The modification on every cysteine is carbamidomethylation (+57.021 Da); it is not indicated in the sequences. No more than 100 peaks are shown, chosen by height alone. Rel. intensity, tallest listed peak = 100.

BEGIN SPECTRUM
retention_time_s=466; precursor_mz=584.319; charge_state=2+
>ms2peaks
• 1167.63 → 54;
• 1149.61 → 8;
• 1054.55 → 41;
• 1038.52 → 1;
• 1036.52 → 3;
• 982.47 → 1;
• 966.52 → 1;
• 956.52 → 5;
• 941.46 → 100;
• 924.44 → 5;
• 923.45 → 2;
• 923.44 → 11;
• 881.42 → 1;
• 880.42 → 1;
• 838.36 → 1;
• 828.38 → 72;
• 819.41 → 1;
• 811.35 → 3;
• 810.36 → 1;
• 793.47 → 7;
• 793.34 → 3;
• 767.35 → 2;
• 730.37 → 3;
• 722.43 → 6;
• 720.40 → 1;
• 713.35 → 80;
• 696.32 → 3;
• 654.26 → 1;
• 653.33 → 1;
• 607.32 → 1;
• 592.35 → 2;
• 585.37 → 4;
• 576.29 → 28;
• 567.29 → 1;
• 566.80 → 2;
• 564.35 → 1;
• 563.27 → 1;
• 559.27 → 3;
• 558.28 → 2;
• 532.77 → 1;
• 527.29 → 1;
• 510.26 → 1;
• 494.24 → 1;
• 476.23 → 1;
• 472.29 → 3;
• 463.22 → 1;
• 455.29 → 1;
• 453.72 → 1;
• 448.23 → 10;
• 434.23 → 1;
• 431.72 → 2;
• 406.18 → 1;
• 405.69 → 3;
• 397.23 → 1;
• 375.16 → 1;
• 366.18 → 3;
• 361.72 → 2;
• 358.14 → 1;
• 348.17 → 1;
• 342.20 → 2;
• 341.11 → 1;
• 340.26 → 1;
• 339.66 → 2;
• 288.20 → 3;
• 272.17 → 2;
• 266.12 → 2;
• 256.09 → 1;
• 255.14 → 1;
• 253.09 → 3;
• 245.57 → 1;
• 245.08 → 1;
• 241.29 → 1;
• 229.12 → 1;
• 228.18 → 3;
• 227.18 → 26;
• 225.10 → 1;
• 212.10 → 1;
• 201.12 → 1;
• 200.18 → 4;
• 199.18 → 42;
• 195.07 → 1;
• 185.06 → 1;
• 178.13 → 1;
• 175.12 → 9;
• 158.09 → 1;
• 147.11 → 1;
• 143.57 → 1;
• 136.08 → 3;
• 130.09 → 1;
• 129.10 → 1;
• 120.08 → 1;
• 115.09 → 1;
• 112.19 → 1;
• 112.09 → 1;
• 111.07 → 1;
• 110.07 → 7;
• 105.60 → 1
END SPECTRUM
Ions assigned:
175.12	y1
288.20	y2
448.23	y3
576.29	y4
713.35	y5
828.38	y6
941.46	y7
1054.55	y8
227.18	b2
340.26	b3
455.29	b4
592.35	b5
720.40	b6
880.42	b7
158.09	y1-NH3
558.28	y4-H2O
559.27	y4-NH3
696.32	y5-NH3
810.36	y6-H2O
811.35	y6-NH3
405.69	y6-H2O++
406.18	y6-NH3++
923.45	y7-H2O
199.18	a2
564.35	a5
1167.63	precursor
201.12	int LD-CO
225.10	int DH-CO
229.12	int LD
253.09	int DH
266.12	int HQ
342.20	int LLD
366.18	int LDH
110.07	Imm-H
112.09	Imm-R-NH3
111.07	Imm-H isotope
200.18	a2 isotope
228.18	b2 isotope
Sequences that fit:
- LLLDHQCLR (confidence 0.99)
Molecular formula: C50H86N16O14S
Monoisotopic mass: 1166.6230 Da
Backbone bonds with an ion: 8 of 8
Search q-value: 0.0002

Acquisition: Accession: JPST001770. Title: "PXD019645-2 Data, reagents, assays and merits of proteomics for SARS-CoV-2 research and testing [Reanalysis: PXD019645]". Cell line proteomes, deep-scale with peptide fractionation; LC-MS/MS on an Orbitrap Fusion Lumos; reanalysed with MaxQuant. Enzyme: trypsin. MS instrument: Orbitrap Fusion Lumos.